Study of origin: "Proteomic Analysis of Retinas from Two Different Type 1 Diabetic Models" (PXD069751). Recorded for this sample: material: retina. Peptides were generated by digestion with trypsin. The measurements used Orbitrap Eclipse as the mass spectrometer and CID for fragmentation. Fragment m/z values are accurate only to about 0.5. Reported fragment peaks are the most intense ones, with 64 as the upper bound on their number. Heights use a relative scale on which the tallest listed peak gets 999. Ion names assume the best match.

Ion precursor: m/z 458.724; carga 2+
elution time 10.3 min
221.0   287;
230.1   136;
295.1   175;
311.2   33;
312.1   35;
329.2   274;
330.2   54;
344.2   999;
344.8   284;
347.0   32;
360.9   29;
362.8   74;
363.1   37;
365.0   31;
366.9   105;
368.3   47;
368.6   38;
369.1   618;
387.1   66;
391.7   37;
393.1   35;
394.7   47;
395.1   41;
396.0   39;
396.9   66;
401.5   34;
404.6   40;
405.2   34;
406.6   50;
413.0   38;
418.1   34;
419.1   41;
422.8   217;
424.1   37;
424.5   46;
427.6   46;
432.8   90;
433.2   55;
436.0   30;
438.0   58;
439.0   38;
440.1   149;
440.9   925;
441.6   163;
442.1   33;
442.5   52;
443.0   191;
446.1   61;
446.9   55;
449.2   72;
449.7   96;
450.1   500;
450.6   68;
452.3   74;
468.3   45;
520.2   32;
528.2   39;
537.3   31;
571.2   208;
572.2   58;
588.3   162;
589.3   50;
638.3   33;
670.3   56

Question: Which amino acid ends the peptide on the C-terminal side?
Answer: That is arginine (R).

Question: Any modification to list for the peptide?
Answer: Nope.

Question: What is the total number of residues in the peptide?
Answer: Residues: 8.

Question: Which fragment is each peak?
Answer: [(344.2, "y6++"), (230.1, "b2 +ND"), (468.3, "y4-NH3"), (670.3, "y6-NH3"), (329.2, "b3 or y3"), (571.2, "b5-NH3 or y5-NH3"), (588.3, "y5 or b5"), (450.1, "precursor-H2O++")]

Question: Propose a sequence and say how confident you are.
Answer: NDVCRPGR, fairly confident, 95%

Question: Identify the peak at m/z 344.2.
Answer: That peak, m/z 344.2, is y6++: the last 6 residues (VCRPGR), charge 2+.

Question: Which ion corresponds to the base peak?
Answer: The identity of the m/z 344.2 peak is y6++: the last 6 residues (VCRPGR), charge 2+.